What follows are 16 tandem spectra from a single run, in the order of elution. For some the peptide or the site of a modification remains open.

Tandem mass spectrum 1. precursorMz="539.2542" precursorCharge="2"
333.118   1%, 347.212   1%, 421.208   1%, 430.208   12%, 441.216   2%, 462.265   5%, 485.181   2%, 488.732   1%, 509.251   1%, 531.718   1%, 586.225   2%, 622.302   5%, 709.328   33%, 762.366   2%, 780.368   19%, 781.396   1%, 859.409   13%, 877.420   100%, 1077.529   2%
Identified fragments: none made
Best match: unknown

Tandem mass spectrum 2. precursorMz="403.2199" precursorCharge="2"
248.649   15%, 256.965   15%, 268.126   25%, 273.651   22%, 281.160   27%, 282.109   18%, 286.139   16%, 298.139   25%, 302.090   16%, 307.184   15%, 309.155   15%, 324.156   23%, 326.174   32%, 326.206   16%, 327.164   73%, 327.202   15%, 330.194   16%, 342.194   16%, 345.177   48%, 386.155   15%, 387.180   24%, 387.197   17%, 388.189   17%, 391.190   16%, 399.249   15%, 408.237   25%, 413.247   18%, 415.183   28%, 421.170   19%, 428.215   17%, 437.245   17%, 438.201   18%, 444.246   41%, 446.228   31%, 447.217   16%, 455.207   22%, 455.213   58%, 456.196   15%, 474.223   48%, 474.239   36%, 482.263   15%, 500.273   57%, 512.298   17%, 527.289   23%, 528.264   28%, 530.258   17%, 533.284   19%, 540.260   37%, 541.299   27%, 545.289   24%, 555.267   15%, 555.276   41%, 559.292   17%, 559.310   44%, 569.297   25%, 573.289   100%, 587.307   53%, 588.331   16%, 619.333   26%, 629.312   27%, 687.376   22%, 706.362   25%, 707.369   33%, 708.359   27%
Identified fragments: none made
Best match: not identified

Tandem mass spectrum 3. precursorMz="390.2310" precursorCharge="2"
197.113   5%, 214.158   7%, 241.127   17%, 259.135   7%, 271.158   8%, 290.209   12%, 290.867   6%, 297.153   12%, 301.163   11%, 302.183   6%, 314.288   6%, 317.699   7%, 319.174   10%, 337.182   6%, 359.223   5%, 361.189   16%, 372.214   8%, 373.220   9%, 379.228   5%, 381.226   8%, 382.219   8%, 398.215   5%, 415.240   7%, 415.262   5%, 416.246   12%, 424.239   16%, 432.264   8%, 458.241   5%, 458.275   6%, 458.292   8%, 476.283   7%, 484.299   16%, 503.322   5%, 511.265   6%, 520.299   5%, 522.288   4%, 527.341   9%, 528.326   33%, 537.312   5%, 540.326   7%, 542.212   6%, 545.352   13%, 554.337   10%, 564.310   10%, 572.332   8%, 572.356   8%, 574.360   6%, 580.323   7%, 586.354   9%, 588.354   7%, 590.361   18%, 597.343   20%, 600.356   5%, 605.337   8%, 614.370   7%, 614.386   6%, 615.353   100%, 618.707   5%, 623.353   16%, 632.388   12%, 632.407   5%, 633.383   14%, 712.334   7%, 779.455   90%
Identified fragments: none made
Best match: none found

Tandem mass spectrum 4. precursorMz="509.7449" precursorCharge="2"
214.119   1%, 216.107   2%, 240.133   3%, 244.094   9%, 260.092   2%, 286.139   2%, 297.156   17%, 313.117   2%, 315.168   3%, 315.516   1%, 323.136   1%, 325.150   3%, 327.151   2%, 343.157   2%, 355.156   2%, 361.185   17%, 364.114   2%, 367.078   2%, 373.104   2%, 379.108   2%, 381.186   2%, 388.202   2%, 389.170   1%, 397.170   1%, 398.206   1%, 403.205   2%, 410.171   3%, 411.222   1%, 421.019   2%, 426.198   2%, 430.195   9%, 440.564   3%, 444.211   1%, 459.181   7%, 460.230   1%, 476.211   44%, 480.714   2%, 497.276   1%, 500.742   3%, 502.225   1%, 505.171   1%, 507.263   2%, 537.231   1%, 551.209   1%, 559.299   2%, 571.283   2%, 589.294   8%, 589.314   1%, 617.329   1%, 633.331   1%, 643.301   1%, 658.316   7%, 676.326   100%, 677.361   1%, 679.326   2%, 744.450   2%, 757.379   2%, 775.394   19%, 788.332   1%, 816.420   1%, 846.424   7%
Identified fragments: none made
Best match: no confident match

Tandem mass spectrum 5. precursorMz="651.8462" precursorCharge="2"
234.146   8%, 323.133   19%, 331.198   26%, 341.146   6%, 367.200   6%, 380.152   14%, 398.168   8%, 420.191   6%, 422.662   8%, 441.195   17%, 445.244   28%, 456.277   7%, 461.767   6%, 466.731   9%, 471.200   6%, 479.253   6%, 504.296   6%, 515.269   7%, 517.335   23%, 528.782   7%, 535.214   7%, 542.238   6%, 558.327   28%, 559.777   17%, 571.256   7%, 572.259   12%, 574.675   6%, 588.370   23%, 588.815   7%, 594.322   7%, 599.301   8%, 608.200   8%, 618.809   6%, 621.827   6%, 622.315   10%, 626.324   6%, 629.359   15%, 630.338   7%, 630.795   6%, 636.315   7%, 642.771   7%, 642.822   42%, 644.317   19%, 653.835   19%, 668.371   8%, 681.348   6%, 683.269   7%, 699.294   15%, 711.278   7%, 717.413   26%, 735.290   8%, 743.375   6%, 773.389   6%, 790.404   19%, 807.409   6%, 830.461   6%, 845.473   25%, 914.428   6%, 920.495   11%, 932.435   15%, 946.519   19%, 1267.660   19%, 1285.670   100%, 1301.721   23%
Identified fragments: none made
Best match: no confident match
Part of the spectrum fits: QTQTQEAGIISK, charge 2, m/z 652.35; its peaks: y2+ 234.146, y5+ 517.335, y6+ 588.370, y7+ 717.413, y8+ 845.473, y9+ 946.519

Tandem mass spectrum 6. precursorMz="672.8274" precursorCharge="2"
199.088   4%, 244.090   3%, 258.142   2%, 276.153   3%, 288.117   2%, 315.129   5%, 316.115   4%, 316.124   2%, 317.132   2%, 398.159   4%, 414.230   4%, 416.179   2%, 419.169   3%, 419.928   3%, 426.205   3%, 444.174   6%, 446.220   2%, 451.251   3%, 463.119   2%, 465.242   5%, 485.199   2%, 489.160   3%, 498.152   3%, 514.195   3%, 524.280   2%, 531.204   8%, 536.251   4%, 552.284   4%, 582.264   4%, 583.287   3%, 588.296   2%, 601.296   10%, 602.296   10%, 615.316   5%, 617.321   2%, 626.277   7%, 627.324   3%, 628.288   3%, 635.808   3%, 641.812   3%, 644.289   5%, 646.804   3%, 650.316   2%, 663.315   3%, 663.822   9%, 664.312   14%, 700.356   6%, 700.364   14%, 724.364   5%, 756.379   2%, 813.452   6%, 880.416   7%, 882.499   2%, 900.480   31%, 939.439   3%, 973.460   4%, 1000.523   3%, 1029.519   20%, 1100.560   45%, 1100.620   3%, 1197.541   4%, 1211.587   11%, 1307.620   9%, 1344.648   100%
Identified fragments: none made
Best match: none found

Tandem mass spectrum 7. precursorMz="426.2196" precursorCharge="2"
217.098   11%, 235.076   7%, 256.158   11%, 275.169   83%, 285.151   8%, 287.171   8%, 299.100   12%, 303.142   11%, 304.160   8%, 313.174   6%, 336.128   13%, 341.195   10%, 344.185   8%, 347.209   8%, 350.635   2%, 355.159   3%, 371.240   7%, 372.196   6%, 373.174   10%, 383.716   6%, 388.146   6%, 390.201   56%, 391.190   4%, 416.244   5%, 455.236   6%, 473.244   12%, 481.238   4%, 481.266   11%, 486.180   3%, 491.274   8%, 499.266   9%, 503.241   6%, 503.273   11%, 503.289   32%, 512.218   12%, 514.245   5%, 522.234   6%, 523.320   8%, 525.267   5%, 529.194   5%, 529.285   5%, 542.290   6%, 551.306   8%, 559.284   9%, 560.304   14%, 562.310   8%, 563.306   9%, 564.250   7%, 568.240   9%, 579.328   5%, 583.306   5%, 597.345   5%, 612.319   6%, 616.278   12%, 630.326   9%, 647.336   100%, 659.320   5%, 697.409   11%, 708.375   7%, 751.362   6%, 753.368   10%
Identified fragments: none made
Best match: no reliable match

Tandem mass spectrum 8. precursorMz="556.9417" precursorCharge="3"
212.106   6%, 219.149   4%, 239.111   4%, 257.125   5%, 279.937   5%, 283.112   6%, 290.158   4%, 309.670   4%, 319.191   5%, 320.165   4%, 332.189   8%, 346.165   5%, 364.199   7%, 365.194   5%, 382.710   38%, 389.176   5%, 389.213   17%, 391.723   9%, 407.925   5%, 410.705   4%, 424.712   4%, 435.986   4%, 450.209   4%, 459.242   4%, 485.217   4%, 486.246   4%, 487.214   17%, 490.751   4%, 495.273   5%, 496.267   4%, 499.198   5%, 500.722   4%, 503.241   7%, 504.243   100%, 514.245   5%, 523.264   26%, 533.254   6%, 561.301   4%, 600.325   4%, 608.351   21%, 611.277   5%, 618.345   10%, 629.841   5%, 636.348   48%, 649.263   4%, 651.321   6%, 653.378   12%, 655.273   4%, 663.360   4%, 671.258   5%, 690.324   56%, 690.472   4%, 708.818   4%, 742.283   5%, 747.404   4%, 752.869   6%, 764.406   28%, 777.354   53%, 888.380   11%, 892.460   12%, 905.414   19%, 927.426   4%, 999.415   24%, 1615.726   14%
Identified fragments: none made
Best match: unidentified

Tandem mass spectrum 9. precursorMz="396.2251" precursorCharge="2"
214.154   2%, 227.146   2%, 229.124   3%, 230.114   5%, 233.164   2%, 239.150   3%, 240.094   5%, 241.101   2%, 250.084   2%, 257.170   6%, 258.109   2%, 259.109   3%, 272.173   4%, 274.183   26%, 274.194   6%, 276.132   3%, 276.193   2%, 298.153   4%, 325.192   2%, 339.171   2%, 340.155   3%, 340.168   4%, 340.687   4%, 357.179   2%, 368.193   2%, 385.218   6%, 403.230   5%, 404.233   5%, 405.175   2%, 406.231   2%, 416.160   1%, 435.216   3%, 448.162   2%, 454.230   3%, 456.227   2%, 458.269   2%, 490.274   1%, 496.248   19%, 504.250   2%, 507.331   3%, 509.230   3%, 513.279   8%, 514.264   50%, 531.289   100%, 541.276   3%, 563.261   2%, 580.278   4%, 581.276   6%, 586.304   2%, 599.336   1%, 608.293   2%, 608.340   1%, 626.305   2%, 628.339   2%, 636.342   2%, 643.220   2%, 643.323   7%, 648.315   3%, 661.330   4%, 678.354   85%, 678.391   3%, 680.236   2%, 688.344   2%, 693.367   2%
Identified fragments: none made
Best match: unidentified

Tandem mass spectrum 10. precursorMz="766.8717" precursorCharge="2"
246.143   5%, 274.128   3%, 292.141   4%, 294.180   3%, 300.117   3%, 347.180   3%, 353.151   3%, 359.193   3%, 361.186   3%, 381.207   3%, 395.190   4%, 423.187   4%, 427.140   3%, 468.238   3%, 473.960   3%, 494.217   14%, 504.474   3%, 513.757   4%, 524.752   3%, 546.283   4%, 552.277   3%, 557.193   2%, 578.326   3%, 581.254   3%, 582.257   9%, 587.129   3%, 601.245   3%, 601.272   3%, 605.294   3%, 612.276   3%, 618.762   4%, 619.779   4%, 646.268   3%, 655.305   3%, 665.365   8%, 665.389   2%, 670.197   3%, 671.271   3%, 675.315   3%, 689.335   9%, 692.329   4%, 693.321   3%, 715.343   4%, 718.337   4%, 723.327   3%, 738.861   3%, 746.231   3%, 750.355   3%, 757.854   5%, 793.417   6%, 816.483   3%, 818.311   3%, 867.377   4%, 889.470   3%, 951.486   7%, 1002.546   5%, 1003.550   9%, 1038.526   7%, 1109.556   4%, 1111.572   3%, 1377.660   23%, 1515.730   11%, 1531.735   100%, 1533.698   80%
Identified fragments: none made
Best match: no peptide assigned
Part of the spectrum fits: GPHMASTGQIGNSFK, charge 2, m/z 766.37; its peaks: b3+ 292.141, y2+ 294.180, b5+ 494.217, y5+ 552.277, b6+ 581.254, y6+ 665.365, y7+ 793.417, b9+ 867.377, y9+ 951.486, y10+ 1038.526, y11+ 1109.556, y13+ 1377.660

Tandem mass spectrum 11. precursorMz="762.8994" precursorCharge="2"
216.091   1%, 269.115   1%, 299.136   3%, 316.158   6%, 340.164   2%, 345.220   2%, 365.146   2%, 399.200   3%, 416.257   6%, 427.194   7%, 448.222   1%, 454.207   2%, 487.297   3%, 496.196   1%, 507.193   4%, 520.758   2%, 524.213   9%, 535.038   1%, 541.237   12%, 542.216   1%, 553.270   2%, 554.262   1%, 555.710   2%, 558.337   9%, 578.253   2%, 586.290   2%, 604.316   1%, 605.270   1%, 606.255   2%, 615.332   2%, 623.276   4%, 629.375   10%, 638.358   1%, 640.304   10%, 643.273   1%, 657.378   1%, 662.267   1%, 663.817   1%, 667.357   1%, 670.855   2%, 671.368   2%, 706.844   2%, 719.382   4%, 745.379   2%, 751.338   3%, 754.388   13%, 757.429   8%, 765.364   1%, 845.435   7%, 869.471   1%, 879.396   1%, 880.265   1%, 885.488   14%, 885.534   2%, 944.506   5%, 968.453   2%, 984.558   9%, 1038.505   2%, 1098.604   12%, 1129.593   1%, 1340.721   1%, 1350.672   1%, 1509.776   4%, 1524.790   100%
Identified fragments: none made
Best match: unassigned

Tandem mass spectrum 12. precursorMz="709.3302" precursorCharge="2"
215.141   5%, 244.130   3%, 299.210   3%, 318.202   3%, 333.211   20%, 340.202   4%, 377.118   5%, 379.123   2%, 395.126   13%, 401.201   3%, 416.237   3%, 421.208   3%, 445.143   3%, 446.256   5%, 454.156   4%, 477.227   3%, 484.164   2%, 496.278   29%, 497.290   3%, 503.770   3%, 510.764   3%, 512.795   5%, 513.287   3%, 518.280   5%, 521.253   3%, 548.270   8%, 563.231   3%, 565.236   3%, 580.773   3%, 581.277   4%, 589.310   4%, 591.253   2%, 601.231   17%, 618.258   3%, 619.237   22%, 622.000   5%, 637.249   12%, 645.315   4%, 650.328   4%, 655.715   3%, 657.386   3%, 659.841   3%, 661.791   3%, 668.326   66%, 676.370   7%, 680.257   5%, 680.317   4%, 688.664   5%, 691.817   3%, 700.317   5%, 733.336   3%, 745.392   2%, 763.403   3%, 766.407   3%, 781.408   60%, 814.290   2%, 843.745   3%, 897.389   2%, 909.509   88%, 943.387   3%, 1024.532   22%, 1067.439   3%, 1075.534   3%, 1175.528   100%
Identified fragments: none made
Best match: no confident match

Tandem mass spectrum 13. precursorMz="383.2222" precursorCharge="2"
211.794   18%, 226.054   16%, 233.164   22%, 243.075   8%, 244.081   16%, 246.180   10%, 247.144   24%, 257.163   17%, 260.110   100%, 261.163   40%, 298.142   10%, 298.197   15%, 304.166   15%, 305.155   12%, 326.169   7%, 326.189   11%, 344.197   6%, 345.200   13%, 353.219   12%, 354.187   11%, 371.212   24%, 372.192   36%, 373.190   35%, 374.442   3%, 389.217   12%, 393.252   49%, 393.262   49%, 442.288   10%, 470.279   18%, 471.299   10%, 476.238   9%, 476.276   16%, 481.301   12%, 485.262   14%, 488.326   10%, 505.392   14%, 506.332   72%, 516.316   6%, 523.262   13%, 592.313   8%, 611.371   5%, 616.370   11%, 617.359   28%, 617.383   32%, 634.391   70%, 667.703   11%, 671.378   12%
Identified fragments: none made
Best match: no reliable match

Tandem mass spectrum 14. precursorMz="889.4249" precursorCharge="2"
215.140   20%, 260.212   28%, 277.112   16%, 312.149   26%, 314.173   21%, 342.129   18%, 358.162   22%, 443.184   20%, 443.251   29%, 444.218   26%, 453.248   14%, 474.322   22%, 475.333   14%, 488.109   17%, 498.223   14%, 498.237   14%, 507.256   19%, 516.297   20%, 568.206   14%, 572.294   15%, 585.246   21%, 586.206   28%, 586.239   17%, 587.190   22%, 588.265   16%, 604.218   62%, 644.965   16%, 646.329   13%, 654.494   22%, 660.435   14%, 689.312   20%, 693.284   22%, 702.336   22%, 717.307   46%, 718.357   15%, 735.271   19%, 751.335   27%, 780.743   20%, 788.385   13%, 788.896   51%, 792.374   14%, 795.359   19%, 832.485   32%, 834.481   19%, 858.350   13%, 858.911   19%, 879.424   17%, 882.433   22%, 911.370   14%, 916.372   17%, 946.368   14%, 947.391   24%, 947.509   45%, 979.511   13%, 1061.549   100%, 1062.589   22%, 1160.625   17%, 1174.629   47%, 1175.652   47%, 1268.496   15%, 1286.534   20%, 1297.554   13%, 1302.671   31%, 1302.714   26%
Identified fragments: none made
Best match: unidentified

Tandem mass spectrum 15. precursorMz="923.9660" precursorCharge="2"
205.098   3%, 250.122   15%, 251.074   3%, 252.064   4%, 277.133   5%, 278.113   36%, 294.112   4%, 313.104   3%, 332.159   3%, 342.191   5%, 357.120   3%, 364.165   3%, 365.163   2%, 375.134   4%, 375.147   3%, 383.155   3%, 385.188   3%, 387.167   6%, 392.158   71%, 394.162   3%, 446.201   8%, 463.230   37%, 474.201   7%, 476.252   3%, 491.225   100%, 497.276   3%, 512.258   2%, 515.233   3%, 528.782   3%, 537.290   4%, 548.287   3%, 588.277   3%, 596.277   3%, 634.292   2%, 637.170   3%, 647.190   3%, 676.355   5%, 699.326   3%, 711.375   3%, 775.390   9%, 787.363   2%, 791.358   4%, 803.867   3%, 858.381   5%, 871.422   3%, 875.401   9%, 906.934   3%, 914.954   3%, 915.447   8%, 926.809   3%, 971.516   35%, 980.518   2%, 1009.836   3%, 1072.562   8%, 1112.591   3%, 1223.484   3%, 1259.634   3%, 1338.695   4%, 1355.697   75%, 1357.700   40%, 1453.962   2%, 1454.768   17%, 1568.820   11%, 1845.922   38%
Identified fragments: none made
Best match: no peptide assigned
Part of the spectrum fits: NYNVPWTPVTAQNVDK, charge 2, m/z 923.46; its peaks: b2+ 278.113, b3+ 392.158, b4+ 491.225, b5+ 588.277, y7+ 775.390, b7+ 875.401, y9+ 971.516, y10+ 1072.562, y12+ 1355.697, y13+ 1454.768

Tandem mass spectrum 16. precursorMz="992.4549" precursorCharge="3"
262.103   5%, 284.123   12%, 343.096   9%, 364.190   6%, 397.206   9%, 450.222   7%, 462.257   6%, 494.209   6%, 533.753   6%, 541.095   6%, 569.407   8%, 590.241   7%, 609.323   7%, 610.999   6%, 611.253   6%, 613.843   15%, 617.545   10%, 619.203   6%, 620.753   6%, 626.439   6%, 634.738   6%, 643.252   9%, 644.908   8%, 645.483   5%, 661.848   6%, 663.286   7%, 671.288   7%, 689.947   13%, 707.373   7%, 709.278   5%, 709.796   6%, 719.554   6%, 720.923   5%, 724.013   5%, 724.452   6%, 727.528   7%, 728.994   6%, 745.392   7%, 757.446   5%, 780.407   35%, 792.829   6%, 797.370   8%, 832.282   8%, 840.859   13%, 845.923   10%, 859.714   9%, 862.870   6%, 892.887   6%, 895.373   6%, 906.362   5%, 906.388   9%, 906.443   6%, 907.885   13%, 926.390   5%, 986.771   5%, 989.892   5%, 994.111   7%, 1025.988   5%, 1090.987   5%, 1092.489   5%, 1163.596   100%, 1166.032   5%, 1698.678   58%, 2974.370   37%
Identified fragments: none made
Best match: no peptide assigned

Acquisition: The sample was prepared from Brucella abortus. Sample details: material: cell lysate; extract: Strep-tag affinity pull-down of MpcA (MagStrep XT beads). Protein cleavage by trypsin. The instrument used was timsTOF Pro.